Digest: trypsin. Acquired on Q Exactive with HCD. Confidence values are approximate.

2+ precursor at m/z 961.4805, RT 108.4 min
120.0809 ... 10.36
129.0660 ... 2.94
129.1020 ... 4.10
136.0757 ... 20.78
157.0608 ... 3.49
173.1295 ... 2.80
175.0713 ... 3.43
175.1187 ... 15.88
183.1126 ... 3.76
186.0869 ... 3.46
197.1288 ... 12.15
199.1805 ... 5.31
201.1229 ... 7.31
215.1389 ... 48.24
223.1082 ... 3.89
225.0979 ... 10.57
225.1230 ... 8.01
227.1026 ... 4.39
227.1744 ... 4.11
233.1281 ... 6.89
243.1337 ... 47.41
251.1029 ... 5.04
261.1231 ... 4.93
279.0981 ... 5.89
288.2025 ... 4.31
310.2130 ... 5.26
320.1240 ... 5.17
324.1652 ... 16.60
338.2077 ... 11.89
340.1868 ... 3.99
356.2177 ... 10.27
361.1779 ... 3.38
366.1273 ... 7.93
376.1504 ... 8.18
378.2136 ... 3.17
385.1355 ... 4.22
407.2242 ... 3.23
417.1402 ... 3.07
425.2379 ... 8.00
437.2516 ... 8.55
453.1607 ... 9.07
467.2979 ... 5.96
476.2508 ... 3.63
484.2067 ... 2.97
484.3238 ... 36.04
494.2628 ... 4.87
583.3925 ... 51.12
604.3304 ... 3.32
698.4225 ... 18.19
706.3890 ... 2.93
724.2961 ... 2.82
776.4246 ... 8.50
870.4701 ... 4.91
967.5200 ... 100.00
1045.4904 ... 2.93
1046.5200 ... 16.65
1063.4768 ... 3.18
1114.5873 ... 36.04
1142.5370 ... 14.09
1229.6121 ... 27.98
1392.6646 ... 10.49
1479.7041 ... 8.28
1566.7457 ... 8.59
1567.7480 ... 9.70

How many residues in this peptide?
Residues: 17.

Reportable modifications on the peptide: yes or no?
Negative.

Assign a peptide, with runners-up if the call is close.
ELLSSYDFPGDDVPVIR 0.99

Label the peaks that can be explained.
120.08 = imm. F, 136.08 = imm. Y, 157.06 = internal-SS-H2O, 173.13 = internal-LS-CO, 175.07 = internal-SS, 175.12 = y(1)+, 183.11 = internal-LS-H2O, 197.13 = internal-VP, 199.18 = internal-LL-CO, 201.12 = internal-LS, 215.14 = a(2)+, 223.11 = internal-SY-CO, 225.12 = b(2)-H2O+, 227.17 = internal-LL, 243.13 = b(2)+, 251.10 = internal-SY, 279.10 = internal-YD, 288.20 = y(2)+, 310.21 = internal-PVI, 338.21 = b(3)-H2O+, 356.22 = b(3)+, 366.13 = internal-SYD, 385.14 = internal-PGDD, 425.24 = b(4)-H2O+, 453.16 = internal-SSYD, 467.30 = y(4)-NH3+, 484.21 = internal-PGDDV, 484.32 = y(4)+, 583.39 = y(5)+, 698.42 = y(6)+, 870.47 = y(8)+, 967.52 = y(9)+, 1114.59 = y(10)+, 1229.61 = y(11)+, 1479.70 = y(13)+, 1566.75 = y(14)+, 1567.75 = y(14)+ isotope

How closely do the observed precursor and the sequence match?
The m/z should be 961.4807 in theory, so the error is -0.2 ppm.

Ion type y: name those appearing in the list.
y1, y2, y4, y5, y6, y8, y9, y10, y11, y13 and y14.

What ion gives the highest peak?
m/z 967.5200 is labelled y(9)+, which refers to the last 9 residues (PGDDVPVIR), charge 1+.